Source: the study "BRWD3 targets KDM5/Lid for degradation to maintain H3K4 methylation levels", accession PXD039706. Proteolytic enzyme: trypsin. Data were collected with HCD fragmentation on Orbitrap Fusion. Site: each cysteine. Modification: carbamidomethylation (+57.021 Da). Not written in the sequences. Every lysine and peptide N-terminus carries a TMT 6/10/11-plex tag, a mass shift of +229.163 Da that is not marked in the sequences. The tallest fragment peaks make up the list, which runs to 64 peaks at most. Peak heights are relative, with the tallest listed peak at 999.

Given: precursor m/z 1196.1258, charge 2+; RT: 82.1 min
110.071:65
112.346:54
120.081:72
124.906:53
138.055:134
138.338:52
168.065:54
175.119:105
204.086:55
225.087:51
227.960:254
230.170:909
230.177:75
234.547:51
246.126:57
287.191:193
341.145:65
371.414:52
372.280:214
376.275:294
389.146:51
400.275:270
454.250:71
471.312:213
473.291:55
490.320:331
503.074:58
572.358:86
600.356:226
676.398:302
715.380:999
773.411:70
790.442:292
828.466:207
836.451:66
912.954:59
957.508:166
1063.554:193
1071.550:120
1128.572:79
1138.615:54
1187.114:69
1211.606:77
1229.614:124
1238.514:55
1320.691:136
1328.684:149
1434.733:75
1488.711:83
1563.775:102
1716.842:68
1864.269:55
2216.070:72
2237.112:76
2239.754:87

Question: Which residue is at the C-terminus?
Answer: It is lysine (K).

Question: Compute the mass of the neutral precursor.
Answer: The m/z less the proton mass (1.00728), all multiplied by 2, is 2390.237 Da.

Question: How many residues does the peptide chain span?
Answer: 17 residues in total.

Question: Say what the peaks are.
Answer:
715.380 b5
230.170 intact tag
490.320 y2
676.398 y3
376.275 y1
790.442 y4
400.275 b2
600.356 b4
372.280 a2
471.312 b3
828.466 b6
287.191 b1
1063.554 y6
957.508 b7
1328.684 b11
1320.691 y9
1229.614 b10
1071.550 b8
1563.775 y11
572.358 a4
1488.711 b12
1128.572 b9
1211.606 b10-H2O
1434.733 y10
773.411 y4-NH3
1187.114 prec-H2O^2
473.291 y2-NH3

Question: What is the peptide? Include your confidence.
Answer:
1. GLAEDIENGTVCINWNK | 0.99

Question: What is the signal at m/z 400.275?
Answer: m/z 400.275 is labelled b2, which refers to the first 2 residues (GL), charge 1+.

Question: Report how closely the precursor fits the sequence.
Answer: The deviation from the calculated m/z of 1196.1226 is +2.7 ppm.

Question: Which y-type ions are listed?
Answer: y1, y2, y3, y4, y6, y9, y10 and y11.